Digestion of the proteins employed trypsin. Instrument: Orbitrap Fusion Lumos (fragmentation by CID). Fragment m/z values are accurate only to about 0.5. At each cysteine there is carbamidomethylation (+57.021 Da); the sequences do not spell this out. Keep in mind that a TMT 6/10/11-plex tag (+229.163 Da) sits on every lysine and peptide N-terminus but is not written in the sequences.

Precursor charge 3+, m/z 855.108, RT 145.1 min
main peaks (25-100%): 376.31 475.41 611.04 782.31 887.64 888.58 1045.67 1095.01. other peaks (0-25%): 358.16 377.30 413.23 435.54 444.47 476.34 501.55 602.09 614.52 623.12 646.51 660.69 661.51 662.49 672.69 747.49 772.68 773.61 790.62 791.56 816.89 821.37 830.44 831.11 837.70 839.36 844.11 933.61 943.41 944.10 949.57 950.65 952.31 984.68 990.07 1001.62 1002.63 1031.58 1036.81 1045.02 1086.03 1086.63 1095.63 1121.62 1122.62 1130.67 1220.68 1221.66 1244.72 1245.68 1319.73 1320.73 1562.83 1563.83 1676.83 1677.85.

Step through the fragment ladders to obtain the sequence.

Neutral mass 2562.302 Da (precursor m/z 855.108, 3+).

y-ion series, C-terminus onward, starting at 19.018 (water plus a proton):
y1 376.31: +357.29 = K(+229.16)
y2 475.41: +99.10 = V
y3 661.51: +186.10 = W
y4 790.62: +129.11 = E
y6 1001.62: +211.00 = a gap, perhaps N + P
y7 1130.67: +129.05 = E
y8 1244.72: +114.05 = N
Interval from the last y ion to the full peptide (MH+): 1318.59 = an open gap

Reading the b ions from the N-terminus, with a proton (1.007) as the start:
b? 646.51: +645.50 = an open gap
b? 747.49: +100.98 = T
b? 949.57: +202.08 = a gap, perhaps A + M, or D + S, or T + T
b? 1121.62: +172.05 = a gap, perhaps A + T, or D + G
b? 1220.68: +99.06 = V
b? 1319.73: +99.05 = V
b? 1562.83: +243.10 = a gap, perhaps D + Q, or E + N, or G + W, or R + S
b? 1676.83: +114.00 = N

Given the precursor mass, the b ion at 1676.83 and the y ion at 790.62 break bonds that are 96.87 apart: P

Combined: <gap 645.50>T<gap 202.08><gap 172.05>VVNENPEWVK. These steps give only the mass of each gap.

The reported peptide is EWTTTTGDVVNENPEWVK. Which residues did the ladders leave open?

[TMT6plex]-EWT weighs 645.333, for the gap of 645.50.
TT weighs 202.095, for the gap of 202.08.
GD weighs 172.048, for the gap of 172.05.
Its calculated mass is 2562.301 Da, and the precursor gives 2562.302.

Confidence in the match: confident, 99%
Annotated peaks:
  1095.01 b17(2+)
  782.31 b12(2+)
  887.64 y5 or b14(2+)
  376.31 y1
  475.41 y2
  611.04 b9(2+)
  1319.73 b10
  1320.73 b10+i
  1001.62 y6
  661.51 y3
  660.69 b10(2+)
  1220.68 b9
  1002.63 y6+i
  444.47 y5(2+)
  952.31 b15(2+)
  1221.66 b9+i
  839.36 b13(2+)
  1676.83 b13
  1121.62 b8
  377.30 y1+i
  501.55 y6(2+)
  672.69 y9(2+)
  1244.72 y8
  662.49 y3+i
  1122.62 b8+i
  476.34 y2+i
  747.49 b4
  623.12 y8(2+)
  1045.02 b16(2+)
  1562.83 b12
  949.57 b6
  1130.67 y7
  646.51 b3
  790.62 y4
  984.68 y6-17
  602.09 b9-18(2+)